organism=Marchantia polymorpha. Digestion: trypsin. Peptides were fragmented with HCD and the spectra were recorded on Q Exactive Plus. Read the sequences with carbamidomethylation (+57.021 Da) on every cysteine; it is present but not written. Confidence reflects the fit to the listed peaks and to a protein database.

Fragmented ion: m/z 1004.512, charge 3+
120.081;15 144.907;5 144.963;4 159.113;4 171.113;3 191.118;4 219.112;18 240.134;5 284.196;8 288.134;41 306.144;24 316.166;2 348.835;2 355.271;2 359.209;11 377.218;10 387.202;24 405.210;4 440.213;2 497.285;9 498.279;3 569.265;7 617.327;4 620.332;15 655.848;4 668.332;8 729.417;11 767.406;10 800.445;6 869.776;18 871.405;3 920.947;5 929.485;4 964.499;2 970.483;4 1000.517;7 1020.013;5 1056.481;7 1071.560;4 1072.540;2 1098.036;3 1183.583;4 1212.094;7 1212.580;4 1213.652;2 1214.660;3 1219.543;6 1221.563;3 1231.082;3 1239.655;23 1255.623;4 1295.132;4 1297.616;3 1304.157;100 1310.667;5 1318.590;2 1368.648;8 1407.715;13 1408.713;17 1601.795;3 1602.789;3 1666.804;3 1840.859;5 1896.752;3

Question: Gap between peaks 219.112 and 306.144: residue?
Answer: Gap of 87.032 observed, consistent with residue mass 87.032 for serine (S).

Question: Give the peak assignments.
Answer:
- 729.417: y6
- 800.445: y7 +A
- 929.485: y8 +E
- 1000.517: y9 +A
- 1071.560: y10 +A
- 1239.655: y12 +PA
- 620.332: y12^2
- 1310.667: y13 +A
- 655.848: y13^2
- 1666.804: y19
- 1840.859: y21 +SS
- 920.947: y21^2
- 970.483: y22^2 +V
- 1020.013: y23^2 +V
- 1183.583: y28^2
- 1212.094: y29^2 +G
- 1255.623: y30^2 +S
- 219.112: b2 +FA
- 306.144: b3 +S
- 405.210: b4 +V
- 1072.540: b13
- 1304.157: b32^2
- 1368.648: b33^2 +E
- 288.134: b3-H2O
- 387.202: b4-H2O
- 1295.132: b32-H2O^2
- 191.118: a2
- 377.218: a4
- 240.134: internal AAP
- 440.213: internal PAAAE
- 120.081: Imm-F

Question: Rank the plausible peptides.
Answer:
  FASVPSGGGGGVVVSSGGGGGAAPAAAEAPKVEEK (0.99)

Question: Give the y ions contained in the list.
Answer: y6, y7, y8, y9, y10, y12, y13, y19, y21, y22, y23, y28, y29 and y30.

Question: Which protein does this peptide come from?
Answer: Uncharacterized protein (AXG93_1330s1040, A0A176VV37), residues 62 to 96.

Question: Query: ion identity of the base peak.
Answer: The signal at m/z 1304.157 corresponds to b32^2, namely the first 32 residues (FASVPSGGGGGVVVSSGGGGGAAPAAAEAPKV), charge 2+.